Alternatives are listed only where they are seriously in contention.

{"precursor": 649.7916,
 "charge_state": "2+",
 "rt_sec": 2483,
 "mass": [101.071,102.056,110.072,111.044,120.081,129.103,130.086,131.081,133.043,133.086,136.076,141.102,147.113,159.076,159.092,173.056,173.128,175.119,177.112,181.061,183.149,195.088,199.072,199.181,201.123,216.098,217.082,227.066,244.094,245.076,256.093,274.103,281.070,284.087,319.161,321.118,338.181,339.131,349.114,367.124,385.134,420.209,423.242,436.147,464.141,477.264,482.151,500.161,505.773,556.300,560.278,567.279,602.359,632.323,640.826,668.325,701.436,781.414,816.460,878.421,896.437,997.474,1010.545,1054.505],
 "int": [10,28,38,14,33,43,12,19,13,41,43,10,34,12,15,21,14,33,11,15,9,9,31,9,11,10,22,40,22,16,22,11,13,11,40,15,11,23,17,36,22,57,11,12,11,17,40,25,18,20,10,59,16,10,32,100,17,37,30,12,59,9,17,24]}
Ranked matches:
#1 EN(deam)GTN(deam)LTFTGDK | 98%
Chemical formula: C54H83N13O24; Calculated monoisotopic mass: 1297.5674 Da; Source protein: Transmembrane protein 87A (Tmem87a, A0A8C2LJ03); Position in protein: 160-171; Taxon: Cricetulus griseus; Precursor neutral mass: 1297.569 Da; Order not shown by the fragments: E1-N2, G3-T4, G10-D11
Labelled peaks:
ion	m/z
a1	102.056
imm. F	120.081
y1-H2O	129.103
y1-NH3	130.086
internal-GT-CO	131.081
y1	147.113
internal-GT	159.076
internal-N(deam)G	173.056
a2	217.082
b2-H2O	227.066
b2	245.076
a3	274.103
b3-H2O	284.087
y3	319.161
b4-H2O	385.134
y4	420.209
b5-H2O	500.161
y5	567.279
y6	668.325
y7	781.414
y8-H2O	878.421
y8	896.437
y10	1054.505

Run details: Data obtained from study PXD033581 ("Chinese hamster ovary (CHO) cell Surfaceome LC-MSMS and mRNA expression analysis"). The sample analysed here came from Cricetulus griseus. Recorded for this sample: strain: CHO cells; material: cells; extract: cell surface capture N-glycopeptides (biotin hydrazide, streptavidin, PNGaseF release). enzyme=trypsin. Instrument used: Q Exactive HF-X.